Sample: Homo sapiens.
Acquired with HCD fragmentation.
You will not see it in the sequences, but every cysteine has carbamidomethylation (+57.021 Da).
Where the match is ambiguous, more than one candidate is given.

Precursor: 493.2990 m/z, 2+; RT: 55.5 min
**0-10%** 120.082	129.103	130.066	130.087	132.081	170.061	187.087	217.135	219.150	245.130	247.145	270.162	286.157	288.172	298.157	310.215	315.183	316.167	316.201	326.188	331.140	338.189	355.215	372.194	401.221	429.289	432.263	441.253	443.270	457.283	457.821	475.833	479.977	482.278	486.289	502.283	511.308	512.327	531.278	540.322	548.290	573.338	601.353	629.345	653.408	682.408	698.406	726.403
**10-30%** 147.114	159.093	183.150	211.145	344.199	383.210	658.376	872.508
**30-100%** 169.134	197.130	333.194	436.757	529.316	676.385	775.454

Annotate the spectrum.
| m/z | ion |
|---|---|
| 676.385 | y5 |
| 169.134 | internal-PV-CO |
| 529.316 | y4 |
| 333.194 | y2 |
| 197.130 | internal-PV |
| 775.454 | y6 |
| 436.757 | y7++ |
| 344.199 | internal-PVF |
| 183.150 | a2 |
| 383.210 | internal-PVW |
| 872.508 | y7 |
| 211.145 | b2 |
| 159.093 | W immonium |
| 147.114 | y1 |
| 315.183 | y2-H2O |
| 129.103 | y1-H2O |
| 540.322 | internal-PVFPV |
| 130.087 | y1-NH3 |
| 316.167 | y2-NH3 |
| 120.082 | F immonium |
| 432.263 | y3 |
| 245.130 | internal-FP |
| 726.403 | internal-PVFPVW |
| 441.253 | internal-PVFP |
| 219.150 | internal-VF-CO |
| 247.145 | internal-VF |
| 443.270 | internal-VFPV |
| 217.135 | internal-FP-CO |
| 511.308 | y4-H2O |
| 310.215 | b3 |
| 429.289 | a4 |
| 286.157 | internal-VW |
| 457.283 | b4 |
| 653.408 | b6 |

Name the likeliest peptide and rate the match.
LPVFPVWK
Est. probability: 0.99

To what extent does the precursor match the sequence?
The error is +3.8 ppm relative to the theoretical m/z of 493.2971.

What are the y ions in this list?
y1, y2, y3, y4, y5, y6 and y7.